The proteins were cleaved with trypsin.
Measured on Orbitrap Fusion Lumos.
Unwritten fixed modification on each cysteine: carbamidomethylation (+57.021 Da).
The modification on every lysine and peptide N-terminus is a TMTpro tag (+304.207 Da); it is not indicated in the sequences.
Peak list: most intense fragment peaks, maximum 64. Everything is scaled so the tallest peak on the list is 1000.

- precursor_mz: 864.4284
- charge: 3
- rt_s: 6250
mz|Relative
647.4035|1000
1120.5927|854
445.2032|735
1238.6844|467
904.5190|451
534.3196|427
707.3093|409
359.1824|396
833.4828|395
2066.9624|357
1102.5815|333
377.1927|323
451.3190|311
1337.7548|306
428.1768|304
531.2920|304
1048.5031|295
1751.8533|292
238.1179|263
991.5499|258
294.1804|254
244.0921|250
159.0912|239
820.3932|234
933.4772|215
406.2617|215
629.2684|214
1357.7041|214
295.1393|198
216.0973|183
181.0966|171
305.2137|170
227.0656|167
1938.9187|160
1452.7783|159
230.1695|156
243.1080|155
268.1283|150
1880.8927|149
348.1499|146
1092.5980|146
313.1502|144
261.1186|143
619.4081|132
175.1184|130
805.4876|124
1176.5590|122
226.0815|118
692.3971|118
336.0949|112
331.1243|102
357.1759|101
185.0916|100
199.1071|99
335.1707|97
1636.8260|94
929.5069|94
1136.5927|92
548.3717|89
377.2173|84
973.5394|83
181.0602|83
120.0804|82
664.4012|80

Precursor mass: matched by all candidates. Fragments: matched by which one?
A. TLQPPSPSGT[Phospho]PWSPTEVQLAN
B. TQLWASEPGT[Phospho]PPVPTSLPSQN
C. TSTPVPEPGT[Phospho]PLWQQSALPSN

Best fit: B
Matched ions (b and y): 2 for A, 11 for B and 1 for C.

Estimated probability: 85%
Runners-up: TQLWASEPGTPPVPTS[Phospho]LPSQN, probability 5%; TQLWASEPGTPPVPT[Phospho]SLPSQN, probability 5%
Marked peaks, assuming the first: 261.1186 y2 | 348.1499 y3 | 445.2032 y4 | 1136.5927 y11 | 406.2617 b1 | 534.3196 b2 | 647.4035 b3 | 833.4828 b4 | 904.5190 b5 | 991.5499 b6 | 1120.5927 b7 | 243.1080 y2-H2O | 244.0921 y2-NH3 | 331.1243 y3-NH3 | 428.1768 y4-NH3 | 973.5394 b6-H2O | 1102.5815 b7-H2O | 1357.7041 b10-H3PO4 | 619.4081 a3 | 805.4876 a4 | 1092.5980 a7 | 181.0966 PT-H2O internal | 185.0916 PS internal | 199.1071 PT internal | 216.0973 SQ internal | 294.1804 PPV internal | 295.1393 PSQ-H2O internal | 313.1502 PSQ internal | 336.0949 PGT[Phospho] internal | 629.2684 PGT[Phospho]PPV internal | 159.0912 imm W | 305.2137 whole tag